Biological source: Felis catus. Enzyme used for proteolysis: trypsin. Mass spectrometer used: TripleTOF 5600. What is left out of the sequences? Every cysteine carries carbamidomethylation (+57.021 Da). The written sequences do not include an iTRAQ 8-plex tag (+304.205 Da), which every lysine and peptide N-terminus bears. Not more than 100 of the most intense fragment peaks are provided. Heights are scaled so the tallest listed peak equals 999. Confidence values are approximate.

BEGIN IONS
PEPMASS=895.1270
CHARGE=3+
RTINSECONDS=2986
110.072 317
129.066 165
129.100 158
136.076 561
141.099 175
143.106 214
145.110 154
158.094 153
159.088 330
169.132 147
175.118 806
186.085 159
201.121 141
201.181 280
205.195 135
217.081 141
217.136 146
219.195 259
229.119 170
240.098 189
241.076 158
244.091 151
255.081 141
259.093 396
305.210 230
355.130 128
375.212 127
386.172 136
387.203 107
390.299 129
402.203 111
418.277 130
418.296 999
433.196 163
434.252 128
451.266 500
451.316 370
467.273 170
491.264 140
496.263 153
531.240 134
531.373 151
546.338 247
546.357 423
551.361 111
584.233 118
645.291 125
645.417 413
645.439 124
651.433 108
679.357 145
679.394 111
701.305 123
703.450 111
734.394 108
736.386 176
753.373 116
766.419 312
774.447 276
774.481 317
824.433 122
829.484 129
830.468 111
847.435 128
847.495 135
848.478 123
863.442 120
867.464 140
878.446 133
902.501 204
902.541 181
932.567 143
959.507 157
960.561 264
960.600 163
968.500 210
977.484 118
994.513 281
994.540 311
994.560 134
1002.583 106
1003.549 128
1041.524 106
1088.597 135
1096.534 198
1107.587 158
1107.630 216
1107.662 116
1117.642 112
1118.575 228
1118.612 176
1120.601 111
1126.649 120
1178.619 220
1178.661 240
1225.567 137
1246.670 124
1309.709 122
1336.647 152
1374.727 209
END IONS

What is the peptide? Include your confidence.
  IQVEQTDQQMALVESLDYLR	99%

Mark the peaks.
136.076 -> imm Y, 158.094 -> y1-NH3, 175.118 -> y1, 390.299 -> a1, 418.296 -> b1, 451.266 -> y3, 546.357 -> b2, 645.417 -> b3, 679.394 -> y5, 766.419 -> y6, 774.481 -> b4, 878.446 -> y7-NH3, 902.541 -> b5, 977.484 -> y8-NH3, 994.513 -> y8, 1107.587 -> y9, 1118.612 -> b7, 1178.661 -> y10, 1246.670 -> b8, 1309.709 -> y11, 1374.727 -> b9

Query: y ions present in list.
y1, y3, y5, y6, y8, y9, y10 and y11.

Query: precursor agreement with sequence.
We calculate m/z 895.1353, so the error is -9.3 ppm.